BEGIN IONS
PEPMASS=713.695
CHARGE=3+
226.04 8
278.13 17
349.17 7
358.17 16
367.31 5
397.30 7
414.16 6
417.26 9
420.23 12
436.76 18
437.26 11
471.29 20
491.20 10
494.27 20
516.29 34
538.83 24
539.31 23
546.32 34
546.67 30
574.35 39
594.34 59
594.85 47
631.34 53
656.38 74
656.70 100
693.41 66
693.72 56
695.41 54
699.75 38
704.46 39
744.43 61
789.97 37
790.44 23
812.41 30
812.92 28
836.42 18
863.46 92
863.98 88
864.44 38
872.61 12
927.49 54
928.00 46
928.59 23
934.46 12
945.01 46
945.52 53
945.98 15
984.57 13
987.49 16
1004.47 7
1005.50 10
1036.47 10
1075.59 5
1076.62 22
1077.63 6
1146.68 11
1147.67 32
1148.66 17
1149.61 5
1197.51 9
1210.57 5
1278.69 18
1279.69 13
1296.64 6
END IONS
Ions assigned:
  397.30 b3-NH3
  414.16 b3
  417.26 y3
  436.76 y7 2+
  494.27 y8 2+
  516.29 y4
  594.34 y10 2+
  631.34 y5
  656.70 y16 3+
  744.43 y6
  789.97 y13 2+
  812.41 b13 2+
  863.46 y14 2+
  872.61 y7
  927.49 y15 2+
  934.46 b7-H2O
  987.49 y8
Candidate sequences: {"(+43.01)-EIKFEFDTVDKLDVQNR": "fairly high, 90%"}
Modifications: carbamylation on the N-terminus
Formula: C94H147N25O32
Calculated mass: 2138.0644 Da
Explained intensity: 34%
Source protein: Ribulose bisphosphate carboxylase large chain (cbbL, A0A1E7YS71)
Organism: Acidithiobacillus caldus
Observed mass: 2138.063 Da
Order not shown by the fragments: E5-D7, T8-V9, Q15-R17

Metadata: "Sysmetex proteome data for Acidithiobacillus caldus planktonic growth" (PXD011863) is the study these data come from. Sample: Acidithiobacillus caldus. Conditions of this sample: material: planktonic cells. Digestion was done with trypsin. Instrument: LTQ Orbitrap Elite. The fragment scans are low resolution (about ±0.5 m/z).